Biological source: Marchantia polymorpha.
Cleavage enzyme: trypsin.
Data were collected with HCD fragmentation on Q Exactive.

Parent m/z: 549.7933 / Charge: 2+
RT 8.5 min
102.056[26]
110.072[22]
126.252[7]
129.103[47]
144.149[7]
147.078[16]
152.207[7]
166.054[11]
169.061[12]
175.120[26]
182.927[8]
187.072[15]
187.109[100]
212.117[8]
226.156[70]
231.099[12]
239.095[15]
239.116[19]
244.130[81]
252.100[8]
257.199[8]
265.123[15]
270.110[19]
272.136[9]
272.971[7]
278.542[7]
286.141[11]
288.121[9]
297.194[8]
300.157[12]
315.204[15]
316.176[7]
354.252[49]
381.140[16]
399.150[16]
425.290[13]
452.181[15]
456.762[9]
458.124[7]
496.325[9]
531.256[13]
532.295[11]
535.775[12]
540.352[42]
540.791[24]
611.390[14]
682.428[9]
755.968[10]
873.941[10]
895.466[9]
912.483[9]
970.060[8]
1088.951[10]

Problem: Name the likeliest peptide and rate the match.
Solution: EGTEAAPKKPA
Probability correct: 99%

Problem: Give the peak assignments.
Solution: y2 (187.109); y3 (315.204); y5 (540.352); y6 (611.390); y7 (682.428); y9^2 (456.762); b2 (187.072); b3 (288.121); b9 (912.483); y3-H2O (297.194); y4-H2O (425.290); b2-H2O (169.061); b3-H2O (270.110); b4-H2O (399.150); a1 (102.056); precursor-H2O^2 (540.791); internal PKK (354.252)

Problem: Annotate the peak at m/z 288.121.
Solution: The ion b3 gives the peak at m/z 288.121; it corresponds to the first 3 residues (EGT), charge 1+.